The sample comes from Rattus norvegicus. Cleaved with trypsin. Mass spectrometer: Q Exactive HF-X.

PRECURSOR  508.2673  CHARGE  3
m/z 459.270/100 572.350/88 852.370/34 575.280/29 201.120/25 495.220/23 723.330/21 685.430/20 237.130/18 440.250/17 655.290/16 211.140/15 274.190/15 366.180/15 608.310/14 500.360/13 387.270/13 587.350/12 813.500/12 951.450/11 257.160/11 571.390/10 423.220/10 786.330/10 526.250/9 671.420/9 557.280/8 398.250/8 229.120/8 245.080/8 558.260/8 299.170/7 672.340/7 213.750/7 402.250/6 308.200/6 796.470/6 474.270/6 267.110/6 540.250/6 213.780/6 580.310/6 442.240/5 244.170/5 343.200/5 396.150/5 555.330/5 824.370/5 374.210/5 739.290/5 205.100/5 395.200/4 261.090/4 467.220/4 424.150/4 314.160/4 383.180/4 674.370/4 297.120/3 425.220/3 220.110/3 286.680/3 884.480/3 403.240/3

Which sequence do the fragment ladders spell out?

The uncharged mass of the precursor at m/z 508.2673 (3+) is 1521.780 Da.

y ions in order from the C-terminus, measured from water plus a proton (19.018):
y2 274.190: +255.172 = tentatively R + V, order unknown
y3 402.250: +128.060 = Q
y4 459.270: +57.020 = G
y5 572.350: +113.080 = L/I
y6 671.420: +99.070 = V
From the last y ion up to MH+: 851.37 = a gap (residues unknown)

Reading from the N-terminal end, the b series starts at a proton (1.007):
b2 237.130: +236.123 = tentatively H + V, order unknown
b3 366.180: +129.050 = E
b4 495.220: +129.040 = E
b5 608.310: +113.090 = L/I
b6 723.330: +115.020 = D
b7 852.370: +129.040 = E
b8 951.450: +99.080 = V

Combined: <gap 236.123>EELDEVLGQ<gap 255.172>. These steps give only the mass of each gap. Mass does not tell L from I, so L stands for either.

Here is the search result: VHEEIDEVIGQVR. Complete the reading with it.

The gap of 236.123 is VH, calculated 236.127.
The gap of 255.172 is VR, calculated 255.170.
Peptide mass: 1521.779 Da (calculated).

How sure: 0.99
Explained peaks: 459.270 (y4+) | 572.350 (y5+) | 852.370 (b7+) | 495.220 (b4+) | 723.330 (b6+) | 237.130 (b2+) | 274.190 (y2+) | 366.180 (b3+) | 608.310 (b5+) | 951.450 (b8+) | 257.160 (y2-NH3+) | 671.420 (y6+) | 229.120 (internal ID) | 299.170 (internal IGQ) | 402.250 (y3+) | 267.110 (internal HE) | 580.310 (a5+) | 442.240 (y4-NH3+) | 396.150 (internal HEE) | 555.330 (y5-NH3+) | 467.220 (b8-H2O++) | 286.680 (y5++)